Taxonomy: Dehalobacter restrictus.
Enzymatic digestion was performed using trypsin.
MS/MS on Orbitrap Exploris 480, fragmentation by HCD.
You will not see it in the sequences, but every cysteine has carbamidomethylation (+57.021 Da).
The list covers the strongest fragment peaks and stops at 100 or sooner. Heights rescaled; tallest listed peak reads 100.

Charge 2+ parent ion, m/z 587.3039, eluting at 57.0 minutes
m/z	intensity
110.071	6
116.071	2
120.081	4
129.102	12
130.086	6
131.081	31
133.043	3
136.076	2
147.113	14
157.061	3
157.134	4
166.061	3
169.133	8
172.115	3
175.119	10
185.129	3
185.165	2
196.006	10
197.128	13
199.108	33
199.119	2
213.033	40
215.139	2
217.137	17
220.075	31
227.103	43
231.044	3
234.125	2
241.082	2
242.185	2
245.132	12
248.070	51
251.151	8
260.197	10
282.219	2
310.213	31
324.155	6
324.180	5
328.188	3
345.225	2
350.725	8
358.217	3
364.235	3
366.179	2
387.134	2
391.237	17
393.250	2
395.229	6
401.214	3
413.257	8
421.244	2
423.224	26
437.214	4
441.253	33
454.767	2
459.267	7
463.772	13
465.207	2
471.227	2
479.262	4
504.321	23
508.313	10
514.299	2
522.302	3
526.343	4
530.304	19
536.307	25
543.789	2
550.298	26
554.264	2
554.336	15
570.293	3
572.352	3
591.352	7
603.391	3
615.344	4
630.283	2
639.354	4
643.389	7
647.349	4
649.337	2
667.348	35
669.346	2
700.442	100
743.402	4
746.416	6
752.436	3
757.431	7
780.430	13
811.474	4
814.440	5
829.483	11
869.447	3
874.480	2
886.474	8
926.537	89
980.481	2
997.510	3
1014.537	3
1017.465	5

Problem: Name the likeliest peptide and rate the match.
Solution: SCPEPVIMIK, 99%

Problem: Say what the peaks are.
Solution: y1 147.11 | y2 260.20 | y3 391.24 | y4 504.32 | y5 603.39 | y6 700.44 | y6++ 350.73 | y7 829.48 | y8 926.54 | y8++ 463.77 | y9++ 543.79 | b2 248.07 | y1-H2O 129.10 | y1-NH3 130.09 | y2-H2O 242.19 | y7-H2O 811.47 | y8-H2O++ 454.77 | a2 220.08 | int(PVI) 310.21 | int(PEP) 324.16 | int(IMI) 358.22 | int(CPE) 387.13 | int(PEPV) 423.22 | int(PVIM) 441.25 | int(PEPVI) 536.31 | int(PVIMI) 554.34 | int(PEPVIM) 667.35 | C(cam) immonium 133.04
Another precursor seems to contribute: IHLDAPVQENLANVAR, charge 3, m/z 587.32; its peaks: y1 175.12 | b2 251.15 | y3 345.23 | b3 364.24 | y4 459.27 | b4 479.26 | y5 530.30 | b5 550.30 | y6 643.39 | b6 647.35 | b7 746.42 | y7 757.43 | b8 874.48 | y8 886.47 | y9 1014.54